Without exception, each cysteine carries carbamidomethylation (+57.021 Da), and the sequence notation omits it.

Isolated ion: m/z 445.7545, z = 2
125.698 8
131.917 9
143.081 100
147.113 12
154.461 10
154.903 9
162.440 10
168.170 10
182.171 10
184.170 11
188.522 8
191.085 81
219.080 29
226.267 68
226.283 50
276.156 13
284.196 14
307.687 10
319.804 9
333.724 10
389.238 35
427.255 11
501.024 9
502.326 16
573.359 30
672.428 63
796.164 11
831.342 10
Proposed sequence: SMVALLEK
Confidence: very strong, 99%
Error: +0.2 ppm
Matched intensity: 46%
Cleavages seen: 6 of 7
Taxon: Chlamydomonas reinhardtii
Neutral mass: 889.494 Da
Fragment annotation:
* 147.11 = y(1)
* 191.09 = a(2)
* 219.08 = b(2)
* 276.16 = y(2)
* 284.20 = internal-VAL
* 389.24 = y(3)
* 427.26 = internal-ALLE
* 502.33 = y(4)
* 573.36 = y(5)
* 672.43 = y(6)

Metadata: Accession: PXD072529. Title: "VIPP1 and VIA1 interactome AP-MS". Species listed for the study: Synechocystis sp. PCC 6803 and Chlamydomonas reinhardtii. Sample conditions: extract: co-immunoprecipitation eluate, in-gel trypsin digest. The enzyme used for digestion was trypsin. MS2 fragmentation method: HCD.